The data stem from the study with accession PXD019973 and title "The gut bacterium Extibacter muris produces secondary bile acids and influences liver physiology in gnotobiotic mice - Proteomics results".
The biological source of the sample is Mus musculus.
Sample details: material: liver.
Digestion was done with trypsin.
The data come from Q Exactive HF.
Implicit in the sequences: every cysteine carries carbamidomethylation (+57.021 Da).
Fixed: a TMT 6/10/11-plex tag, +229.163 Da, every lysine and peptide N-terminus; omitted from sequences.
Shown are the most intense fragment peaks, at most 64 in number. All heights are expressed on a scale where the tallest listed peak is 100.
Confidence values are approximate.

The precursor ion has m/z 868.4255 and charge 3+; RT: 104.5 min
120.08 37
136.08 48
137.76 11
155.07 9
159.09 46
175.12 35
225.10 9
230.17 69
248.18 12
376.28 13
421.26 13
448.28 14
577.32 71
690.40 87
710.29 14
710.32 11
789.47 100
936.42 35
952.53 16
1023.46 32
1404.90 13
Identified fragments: y1 +R = 175.12, y3 +FV = 421.26, y5 +CE = 710.32, y7 +PE = 936.42, y8 +S = 1023.46, b2 +FA = 448.28, b3 +E = 577.32, b4 +L = 690.40, b5 +V = 789.47, b6 +Y = 952.53, int HS = 225.10, imm. F = 120.08, imm. Y = 136.08, imm. W = 159.09, cleaved tag = 230.17
Peptide matches:
1. FAELVYTGFWHSPECEFVR, probability 0.99
Modified residues: only the fixed ones
Calculated monoisotopic mass: 2602.2518 Da
Share of listed intensity explained: 90%
Bond coverage: 10 of 18
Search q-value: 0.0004
Protein: Argininosuccinate synthase (Ass1, P16460)
Residues: 317-335
Order not fixed by the main ion series: F1-A2, T7-H11, P13-E14, C15-E16, F17-V18